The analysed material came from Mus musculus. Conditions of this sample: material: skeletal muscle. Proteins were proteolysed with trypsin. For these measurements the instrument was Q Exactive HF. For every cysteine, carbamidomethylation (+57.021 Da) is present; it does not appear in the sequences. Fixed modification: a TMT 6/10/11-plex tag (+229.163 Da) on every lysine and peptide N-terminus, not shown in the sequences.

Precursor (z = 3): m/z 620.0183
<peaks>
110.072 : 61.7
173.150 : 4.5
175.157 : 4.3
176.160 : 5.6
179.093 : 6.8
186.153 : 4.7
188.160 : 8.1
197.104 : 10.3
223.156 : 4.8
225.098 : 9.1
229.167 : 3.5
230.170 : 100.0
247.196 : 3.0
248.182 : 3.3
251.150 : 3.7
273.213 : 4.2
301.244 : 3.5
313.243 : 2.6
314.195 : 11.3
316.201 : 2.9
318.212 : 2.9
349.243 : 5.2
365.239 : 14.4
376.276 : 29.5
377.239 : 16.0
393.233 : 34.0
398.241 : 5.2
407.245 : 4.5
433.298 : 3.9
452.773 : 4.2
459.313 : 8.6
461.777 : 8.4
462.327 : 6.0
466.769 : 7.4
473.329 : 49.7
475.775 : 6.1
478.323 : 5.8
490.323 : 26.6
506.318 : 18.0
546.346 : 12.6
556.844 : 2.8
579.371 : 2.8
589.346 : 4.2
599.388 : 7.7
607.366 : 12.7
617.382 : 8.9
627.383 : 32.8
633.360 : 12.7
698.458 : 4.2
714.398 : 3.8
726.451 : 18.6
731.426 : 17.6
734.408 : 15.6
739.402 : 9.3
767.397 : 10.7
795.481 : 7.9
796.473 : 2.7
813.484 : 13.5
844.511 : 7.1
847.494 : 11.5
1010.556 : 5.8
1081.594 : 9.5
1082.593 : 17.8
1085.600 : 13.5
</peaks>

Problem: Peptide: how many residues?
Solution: 12 residues long.

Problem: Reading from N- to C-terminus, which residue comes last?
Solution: Lysine, written K.

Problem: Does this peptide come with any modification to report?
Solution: Yes, oxidation on M11.

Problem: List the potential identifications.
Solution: FIHVSHLNASM(ox)K
Match probability: 99%

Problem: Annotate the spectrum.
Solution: 376.276 is y1; 377.239 is b1; 490.323 is b2; 627.383 is b3; 314.195 is b3++; 726.451 is b4; 813.484 is b5; 407.245 is b5++; 475.775 is b6++; 459.313 is y2-CH4SO; 546.346 is y3-CH4SO; 617.382 is y4-CH4SO; 731.426 is y5-CH4SO; 844.511 is y6-CH4SO; 398.241 is b5-H2O++; 466.769 is b6-H2O++; 349.243 is a1; 462.327 is a2; 599.388 is a3; 698.458 is a4; 110.072 is imm. H; 230.170 is tag ion

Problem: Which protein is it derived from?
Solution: NADH dehydrogenase [ubiquinone] 1 alpha subcomplex subunit 9, mitochondrial (Ndufa9, Q9DC69), residues 164 to 175.

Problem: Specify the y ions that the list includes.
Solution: y1.